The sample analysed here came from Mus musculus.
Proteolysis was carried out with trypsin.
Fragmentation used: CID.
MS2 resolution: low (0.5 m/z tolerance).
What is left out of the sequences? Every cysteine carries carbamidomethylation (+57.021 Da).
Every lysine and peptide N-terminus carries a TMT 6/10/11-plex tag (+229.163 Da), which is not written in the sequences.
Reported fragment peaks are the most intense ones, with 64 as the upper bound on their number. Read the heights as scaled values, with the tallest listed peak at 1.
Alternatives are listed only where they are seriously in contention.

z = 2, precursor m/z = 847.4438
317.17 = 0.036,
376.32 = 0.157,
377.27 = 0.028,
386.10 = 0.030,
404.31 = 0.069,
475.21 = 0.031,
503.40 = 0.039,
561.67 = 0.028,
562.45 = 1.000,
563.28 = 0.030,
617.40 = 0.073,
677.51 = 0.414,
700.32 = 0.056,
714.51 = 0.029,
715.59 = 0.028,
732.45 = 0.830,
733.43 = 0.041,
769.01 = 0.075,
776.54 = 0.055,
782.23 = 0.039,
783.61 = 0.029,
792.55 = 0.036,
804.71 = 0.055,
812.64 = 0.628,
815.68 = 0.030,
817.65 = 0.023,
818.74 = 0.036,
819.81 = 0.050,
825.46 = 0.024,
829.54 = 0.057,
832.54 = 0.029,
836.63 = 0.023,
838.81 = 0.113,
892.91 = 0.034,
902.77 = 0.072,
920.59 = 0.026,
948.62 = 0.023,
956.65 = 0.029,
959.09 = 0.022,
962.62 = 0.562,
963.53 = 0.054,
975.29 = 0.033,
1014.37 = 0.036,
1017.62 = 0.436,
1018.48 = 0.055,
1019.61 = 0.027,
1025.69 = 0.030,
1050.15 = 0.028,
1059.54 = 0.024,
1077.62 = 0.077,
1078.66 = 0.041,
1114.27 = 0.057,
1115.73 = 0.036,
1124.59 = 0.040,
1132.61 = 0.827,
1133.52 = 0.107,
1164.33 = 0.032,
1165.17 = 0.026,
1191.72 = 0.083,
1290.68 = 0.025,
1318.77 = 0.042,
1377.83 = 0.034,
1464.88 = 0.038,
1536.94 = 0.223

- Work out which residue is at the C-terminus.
  Lysine, i.e. K.

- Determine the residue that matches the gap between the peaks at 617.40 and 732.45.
  The spacing comes out at 115.05. That corresponds to aspartate (D), residue mass 115.03.

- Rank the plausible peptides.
  SSVNDIGDDWK (prob. 0.99)

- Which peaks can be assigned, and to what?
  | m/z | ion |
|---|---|
| 317.17 | b1 |
| 376.32 | y1 or a2 |
| 404.31 | b2 |
| 503.40 | b3 |
| 562.45 | y2 |
| 563.28 | y2 M+1 |
| 617.40 | b4 |
| 677.51 | y3 |
| 714.51 | b5-18 |
| 732.45 | b5 |
| 733.43 | b5 M+1 |
| 792.55 | y4 |
| 832.54 | y5-17 |
| 838.81 | parent-18^2+ |
| 962.62 | y6 |
| 963.53 | y6 M+1 |
| 1017.62 | b8 |
| 1018.48 | b8 M+1 |
| 1059.54 | y7-18 |
| 1077.62 | y7 |
| 1078.66 | y7 M+1 |
| 1132.61 | b9 |
| 1133.52 | b9 M+1 |
| 1191.72 | y8 |
| 1318.77 | b10 |
| 1377.83 | y10 |